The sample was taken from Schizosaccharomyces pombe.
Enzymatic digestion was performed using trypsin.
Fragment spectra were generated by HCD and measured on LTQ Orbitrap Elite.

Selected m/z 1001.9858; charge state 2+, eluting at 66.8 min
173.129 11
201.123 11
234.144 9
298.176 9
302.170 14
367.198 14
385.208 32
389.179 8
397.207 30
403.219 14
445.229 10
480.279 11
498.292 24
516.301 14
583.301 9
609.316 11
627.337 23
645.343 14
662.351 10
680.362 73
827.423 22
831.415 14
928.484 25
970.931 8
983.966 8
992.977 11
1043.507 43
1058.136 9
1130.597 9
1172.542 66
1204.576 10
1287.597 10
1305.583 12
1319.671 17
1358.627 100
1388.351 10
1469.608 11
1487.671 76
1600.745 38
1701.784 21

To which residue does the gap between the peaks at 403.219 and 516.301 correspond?
Here the gap is 113.082, a match for leucine or isoleucine (L/I) with its residue mass of 113.084.

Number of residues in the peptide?
It has 17 residues.

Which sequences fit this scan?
{"SLTTLEWEDTFPSVYSK": "99%"}

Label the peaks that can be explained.
y11 = 1358.627 | y12 = 1487.671 | y6 = 680.362 | y10 = 1172.542 | y9 = 1043.507 | y13 = 1600.745 | b4-H2O = 385.208 | y3 = 397.207 | y8 = 928.484 | b5-H2O = 498.292 | b6-H2O = 627.337 | y7 = 827.423 | y14 = 1701.784 | b7 = 831.415 | b3 = 302.170 | b4 = 403.219 | b6 = 645.343 | b5 = 516.301 | b11-H2O = 1305.583 | a2 = 173.129 | parent-H2O(2+) = 992.977 | b2 = 201.123 | y6-H2O = 662.351 | internal TTLE = 445.229 | y5 = 583.301 | y2 = 234.144

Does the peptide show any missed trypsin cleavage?
None present.